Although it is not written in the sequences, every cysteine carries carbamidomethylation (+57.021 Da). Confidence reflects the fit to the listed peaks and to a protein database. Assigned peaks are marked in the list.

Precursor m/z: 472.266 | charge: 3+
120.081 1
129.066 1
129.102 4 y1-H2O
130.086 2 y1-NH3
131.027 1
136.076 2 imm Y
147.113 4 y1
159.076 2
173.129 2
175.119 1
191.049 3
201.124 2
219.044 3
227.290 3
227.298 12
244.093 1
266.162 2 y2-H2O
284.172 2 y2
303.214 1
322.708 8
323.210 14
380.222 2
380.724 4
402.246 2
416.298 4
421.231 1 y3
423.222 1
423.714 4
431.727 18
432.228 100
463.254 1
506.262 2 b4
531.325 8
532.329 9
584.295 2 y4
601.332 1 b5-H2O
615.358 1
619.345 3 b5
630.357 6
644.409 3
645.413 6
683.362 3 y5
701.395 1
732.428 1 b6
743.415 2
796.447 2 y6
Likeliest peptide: KVDYILVYHHK 0.90
Modified residues: none; Chemical formula: C68H103N17O16; Source protein: Anoctamin-1 (ANO1, Q5XXA6); Protein positions: 61-71; Stretches of unproven order: K1-Y4
Likely also present: AGDADLQVR (2+, m/z 472.74): 129.066 b2, 175.119 y1, 244.093 b3, 402.246 y3, 630.357 y5, 701.395 y6

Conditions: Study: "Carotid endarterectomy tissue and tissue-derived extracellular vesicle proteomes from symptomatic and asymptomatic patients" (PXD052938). Sampled organism(s): Homo sapiens. Proteins were subjected to digestion with trypsin. These are HCD spectra acquired on Orbitrap Exploris 480.